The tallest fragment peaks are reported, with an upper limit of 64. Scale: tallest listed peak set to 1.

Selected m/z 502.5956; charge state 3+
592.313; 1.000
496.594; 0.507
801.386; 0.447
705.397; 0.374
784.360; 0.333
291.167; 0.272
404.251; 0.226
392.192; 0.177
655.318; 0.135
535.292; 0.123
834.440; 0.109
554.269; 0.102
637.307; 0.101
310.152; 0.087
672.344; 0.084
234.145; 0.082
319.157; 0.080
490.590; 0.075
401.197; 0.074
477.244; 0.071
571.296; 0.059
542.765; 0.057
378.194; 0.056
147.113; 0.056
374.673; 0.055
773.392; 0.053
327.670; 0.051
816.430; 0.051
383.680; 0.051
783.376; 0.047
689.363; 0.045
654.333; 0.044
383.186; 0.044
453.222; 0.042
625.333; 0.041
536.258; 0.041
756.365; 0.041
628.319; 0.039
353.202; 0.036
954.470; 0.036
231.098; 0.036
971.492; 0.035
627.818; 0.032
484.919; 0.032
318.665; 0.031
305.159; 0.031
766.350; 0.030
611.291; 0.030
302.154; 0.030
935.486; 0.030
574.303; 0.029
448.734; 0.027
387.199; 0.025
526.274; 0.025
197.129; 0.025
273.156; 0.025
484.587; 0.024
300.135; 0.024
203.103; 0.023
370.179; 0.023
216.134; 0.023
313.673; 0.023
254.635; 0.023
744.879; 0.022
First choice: QQRGTTEIGMIGSK
Confidence in the match: 0.99
PTMs: none; Theoretical neutral mass: 1504.7668 Da; Error: -1.2 ppm; Intensity explained: 84%; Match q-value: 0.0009; Measured neutral mass: 1504.765 Da; Order not shown by the fragments: R3-T5
Labelled peaks: 592.31 y6; 496.59 prec-H2O+++; 801.39 b7; 705.40 y7; 784.36 b7-NH3; 291.17 y3; 404.25 y4; 392.19 b7-H2O++; 655.32 b6-NH3; 535.29 y5; 834.44 y8; 554.27 b5-NH3; 672.34 b6; 234.15 y2; 401.20 b7++; 477.24 b9-H2O++; 571.30 b5; 542.77 b10-H2O++; 147.11 y1; 773.39 a7; 327.67 b6-H2O++; 816.43 y8-H2O; 783.38 b7-H2O; 689.36 y13++; 654.33 b6-H2O; 453.22 b4-NH3; 625.33 y12++; 628.32 b12-H2O++ 13C; 353.20 y7++; 954.47 b9-NH3; 231.10 int(TE); 971.49 b9; 627.82 b12-H2O++; 302.15 int(IGM); 935.49 y9; 574.30 y6-H2O; 448.73 b8-H2O++; 273.16 y3-H2O; 203.10 int(TT); 216.13 y2-H2O

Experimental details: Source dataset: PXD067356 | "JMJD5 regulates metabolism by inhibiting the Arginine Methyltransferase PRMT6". Species listed for the study: Homo sapiens and Mus musculus. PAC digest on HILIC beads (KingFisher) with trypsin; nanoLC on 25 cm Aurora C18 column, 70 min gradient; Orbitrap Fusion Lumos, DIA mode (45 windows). Conditions of this sample: genotype: JMJD5 catalytically dead mutant. Proteolysis: trypsin. These are HCD spectra acquired on Orbitrap Fusion Lumos.